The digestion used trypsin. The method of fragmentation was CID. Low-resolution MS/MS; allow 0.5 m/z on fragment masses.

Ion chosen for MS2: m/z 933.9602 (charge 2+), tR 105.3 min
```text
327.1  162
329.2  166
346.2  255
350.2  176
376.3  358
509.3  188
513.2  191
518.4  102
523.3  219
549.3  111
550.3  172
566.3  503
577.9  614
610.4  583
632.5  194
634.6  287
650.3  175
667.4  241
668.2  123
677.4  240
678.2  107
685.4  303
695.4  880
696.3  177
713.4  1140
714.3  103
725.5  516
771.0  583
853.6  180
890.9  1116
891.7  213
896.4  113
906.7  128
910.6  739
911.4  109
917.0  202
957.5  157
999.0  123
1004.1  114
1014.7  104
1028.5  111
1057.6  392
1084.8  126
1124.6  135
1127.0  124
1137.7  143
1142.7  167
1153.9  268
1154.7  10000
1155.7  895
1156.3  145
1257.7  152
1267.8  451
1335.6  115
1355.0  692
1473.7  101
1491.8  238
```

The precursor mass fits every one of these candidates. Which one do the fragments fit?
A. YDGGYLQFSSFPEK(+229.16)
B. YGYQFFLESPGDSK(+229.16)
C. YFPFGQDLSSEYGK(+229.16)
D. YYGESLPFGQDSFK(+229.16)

The answer is D. Count of matched b and y ions: 2 for A, 4 for B, 4 for C and 22 for D.

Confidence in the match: almost certain
Ion assignments: 376.3 (y1), 523.3 (y2), 577.9 (y8^2), 610.4 (y3), 634.6 (y9^2), 685.4 (a6), 695.4 (b6-H2O), 696.3 (b6-H2O+i), 713.4 (b6), 714.3 (b6+i), 725.5 (y4), 771.0 (y12^2), 853.6 (y5), 910.6 (y6), 957.5 (b8), 1057.6 (y7), 1154.7 (y8), 1155.7 (y8+i), 1267.8 (y9), 1355.0 (y10), 1491.8 (b13)